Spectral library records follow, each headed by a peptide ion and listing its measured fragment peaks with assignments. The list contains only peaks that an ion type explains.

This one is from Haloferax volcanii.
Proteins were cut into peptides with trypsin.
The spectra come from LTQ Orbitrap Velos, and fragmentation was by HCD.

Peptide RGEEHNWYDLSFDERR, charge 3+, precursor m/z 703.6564
[110.071,375] (immonium H)
[112.087,155] (immonium R-NH3)
[120.081,89] (immonium F)
[136.076,123] (immonium Y)
[157.109,86] (y1-H2O)
[159.092,633] (immonium W)
[166.114,306] (y2++)
[175.119,618] (y1)
[230.635,520] (y3++)
[273.135,104] (internal-NW-CO)
[301.131,57] (internal-NW)
[305.141,525] (b5++)
[314.193,64] (y2-NH3)
[331.221,96] (y2)
[343.173,126] (b3)
[353.649,104] (b6-NH3++)
[362.162,999] (b6++)
[405.200,99] (y6++)
[443.237,145] (y3-NH3)
[444.219,135] (a4)
[446.690,115] (b7-NH3++)
[452.737,57] (y7-H2O++)
[455.200,221] (b7++)
[460.264,153] (y3)
[461.741,585] (y7++)
[472.216,497] (b4)
[558.264,80] (y4-NH3)
[581.280,118] (a5)
[585.735,172] (b9-NH3++)
[592.248,64] (b5-NH3)
[594.248,325] (b9++)
[609.275,508] (b5)
[695.324,130] (a6)
[697.983,196] (parent-NH3+++)
[706.285,112] (b6-NH3)
[723.317,581] (b6)
[791.382,89] (y6-H2O)
[792.367,266] (y6-NH3)
[809.388,102] (y6)
[904.468,56] (y7-H2O)
[905.451,152] (y7-NH3)
[922.477,67] (y7)
[976.932,98] (y15++)
[1019.496,77] (y8-H2O)
[1020.478,216] (y8-NH3)
[1037.507,76] (y8)
[1170.463,99] (b9-NH3)
[1183.545,155] (y9-NH3)
[1187.488,299] (b9)
[1649.695,86] (b13)
Assignment confidence: 99%